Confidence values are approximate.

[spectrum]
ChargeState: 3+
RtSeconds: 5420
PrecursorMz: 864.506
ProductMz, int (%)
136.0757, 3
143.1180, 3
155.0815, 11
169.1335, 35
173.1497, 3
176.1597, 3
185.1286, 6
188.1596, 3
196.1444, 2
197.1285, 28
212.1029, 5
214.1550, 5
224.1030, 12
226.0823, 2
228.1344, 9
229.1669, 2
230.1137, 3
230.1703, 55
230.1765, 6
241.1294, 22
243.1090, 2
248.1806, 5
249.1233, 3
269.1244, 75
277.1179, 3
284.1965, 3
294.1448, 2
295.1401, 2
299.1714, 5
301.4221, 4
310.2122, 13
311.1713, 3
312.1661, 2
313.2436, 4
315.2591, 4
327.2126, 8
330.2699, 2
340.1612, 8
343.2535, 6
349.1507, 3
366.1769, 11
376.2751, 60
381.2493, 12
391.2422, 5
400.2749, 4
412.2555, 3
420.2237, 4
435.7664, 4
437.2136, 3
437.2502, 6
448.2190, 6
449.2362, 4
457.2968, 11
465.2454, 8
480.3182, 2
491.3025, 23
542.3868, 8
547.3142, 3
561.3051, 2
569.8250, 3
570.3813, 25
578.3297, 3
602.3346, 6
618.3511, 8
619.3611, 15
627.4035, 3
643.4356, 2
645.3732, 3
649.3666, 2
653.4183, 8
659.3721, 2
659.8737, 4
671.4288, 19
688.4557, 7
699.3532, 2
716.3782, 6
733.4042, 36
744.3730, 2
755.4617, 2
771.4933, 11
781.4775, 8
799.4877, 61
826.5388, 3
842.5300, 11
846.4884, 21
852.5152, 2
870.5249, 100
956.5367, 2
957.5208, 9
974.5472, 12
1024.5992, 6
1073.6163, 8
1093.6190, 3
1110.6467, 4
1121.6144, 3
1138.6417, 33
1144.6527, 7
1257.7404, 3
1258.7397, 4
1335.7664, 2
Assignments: 155.0815 internal PG | 169.1335 internal PV-CO | 185.1286 internal LA | 197.1285 internal PV | 212.1029 internal NP | 228.1344 internal VQ | 230.1137 internal TQ | 230.1703 tag ion | 243.1090 internal NQ | 269.1244 internal PGN | 284.1965 internal VLA | 299.1714 internal AVQ | 310.2122 internal PVL | 311.1713 internal NPV | 315.2591 a1 | 340.1612 internal APGN | 343.2535 b1 | 366.1769 internal PGNP | 376.2751 y1 | 381.2493 internal PVLA | 400.2749 b2 | 412.2555 internal LAVQ | 457.2968 b3 | 465.2454 internal PGNPV | 480.3182 internal PVLAV | 491.3025 y2 | 542.3868 a4 | 570.3813 b4 | 578.3297 internal PGNPVL | 602.3346 y3-NH3 | 619.3611 y3 | 643.4356 a5 | 653.4183 b5-H2O | 671.4288 b5 | 716.3782 y4-NH3 | 733.4042 y4 | 771.4933 a6 | 781.4775 b6-H2O | 799.4877 b6 | 842.5300 a7 | 846.4884 y5 | 852.5152 b7-H2O | 870.5249 b7 | 956.5367 y6-H2O | 957.5208 y6-NH3 | 974.5472 y6 | 1024.5992 b9 | 1073.6163 y7 | 1110.6467 a10 | 1121.6144 b10-NH3 | 1138.6417 b10 | 1144.6527 y8 | 1257.7404 y9 | 1258.7397 y9 13C
Sequences that fit: {"[TMT6plex]-LGGLTQAPGNPVLAVQINQDK[TMT6plex]": "secure, 99%"}
Elemental formula: C109[13C]8H197N29[15N]2O34; Intensity explained: 82%; Species: Mus musculus

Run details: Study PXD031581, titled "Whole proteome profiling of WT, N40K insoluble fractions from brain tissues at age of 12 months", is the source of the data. Sample origin: Mus musculus. Sample conditions: run type: fraction series; material: hippocampus; time: 12 months of age; extract: RIPA-insoluble fraction (8 M urea, 2% SDS); tmt mix: wild type and N40K transgenic; fraction: 25. Protein digestion was performed with trypsin. Note that the data were acquired on Q Exactive HF with HCD fragmentation.